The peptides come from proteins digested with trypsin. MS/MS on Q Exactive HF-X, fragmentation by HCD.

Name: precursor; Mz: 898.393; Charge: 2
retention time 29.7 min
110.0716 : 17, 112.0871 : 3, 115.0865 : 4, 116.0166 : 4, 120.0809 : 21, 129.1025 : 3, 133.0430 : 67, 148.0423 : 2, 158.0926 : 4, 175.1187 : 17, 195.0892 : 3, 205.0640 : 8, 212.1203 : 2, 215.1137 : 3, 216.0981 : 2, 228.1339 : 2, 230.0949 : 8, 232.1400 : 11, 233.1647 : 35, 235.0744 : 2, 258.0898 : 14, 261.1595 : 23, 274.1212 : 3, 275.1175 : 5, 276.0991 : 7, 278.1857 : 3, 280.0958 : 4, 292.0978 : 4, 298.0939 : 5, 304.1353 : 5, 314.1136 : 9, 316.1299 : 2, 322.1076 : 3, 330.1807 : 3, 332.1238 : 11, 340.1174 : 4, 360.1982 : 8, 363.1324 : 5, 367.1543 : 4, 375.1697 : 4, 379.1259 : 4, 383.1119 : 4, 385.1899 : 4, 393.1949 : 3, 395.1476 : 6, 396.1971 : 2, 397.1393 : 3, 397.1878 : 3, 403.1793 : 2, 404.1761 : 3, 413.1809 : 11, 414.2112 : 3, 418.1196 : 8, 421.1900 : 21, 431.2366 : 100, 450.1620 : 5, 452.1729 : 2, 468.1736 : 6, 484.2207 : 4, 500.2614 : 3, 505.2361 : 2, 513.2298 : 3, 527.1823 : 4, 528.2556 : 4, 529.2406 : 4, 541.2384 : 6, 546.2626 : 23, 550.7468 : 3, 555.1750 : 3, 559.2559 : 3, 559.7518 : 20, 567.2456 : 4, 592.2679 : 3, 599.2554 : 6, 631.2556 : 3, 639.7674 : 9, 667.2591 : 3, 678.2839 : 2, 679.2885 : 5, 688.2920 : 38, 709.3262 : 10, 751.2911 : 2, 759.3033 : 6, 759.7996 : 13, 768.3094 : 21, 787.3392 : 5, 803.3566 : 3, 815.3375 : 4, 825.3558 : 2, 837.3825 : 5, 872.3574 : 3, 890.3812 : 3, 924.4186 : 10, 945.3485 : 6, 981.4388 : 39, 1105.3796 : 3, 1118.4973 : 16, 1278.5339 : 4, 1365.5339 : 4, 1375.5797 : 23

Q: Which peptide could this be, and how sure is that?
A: FLC[Carbamidomethyl]PC[Carbamidomethyl]HGSQYN[Deamidated]AQGR (fairly confident)

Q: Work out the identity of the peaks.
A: 110.0716: Imm-H, 112.0871: Imm-R-NH3, 120.0809: Imm-F, 133.0430: Imm-C(cam), 158.0926: y1-NH3, 175.1187: y1, 195.0892: int(HG), 215.1137: y2-NH3, 216.0981: int(SQ), 230.0949: int(C[Carbamidomethyl]P-CO), 232.1400: y2, 233.1647: a2, 258.0898: int(C[Carbamidomethyl]P), 261.1595: b2, 274.1212: int(LC[Carbamidomethyl]), 298.0939: int(C[Carbamidomethyl]H), 360.1982: y3, 393.1949: a3, 395.1476: int(PC[Carbamidomethyl]H), 403.1793: b3-H2O, 414.2112: y4-NH3, 418.1196: int(C[Carbamidomethyl]PC[Carbamidomethyl]), 421.1900: b3, 431.2366: y4, 452.1729: int(PC[Carbamidomethyl]HG), 529.2406: y5-NH3, 546.2626: y5, 550.7468: y10-H2O++, 559.7518: y10++, 631.2556: y11-NH3++, 639.7674: y11++, 667.2591: int(PC[Carbamidomethyl]HGSQ), 679.2885: y12-H2O++, 688.2920: y12++, 709.3262: y6, 759.3033: y13-H2O++, 759.7996: y13-NH3++, 768.3094: y13++, 787.3392: a6, 815.3375: b6, 837.3825: y7, 872.3574: b7, 924.4186: y8, 981.4388: y9, 1118.4973: y10, 1278.5339: y11, 1365.5339: b11, 1375.5797: y12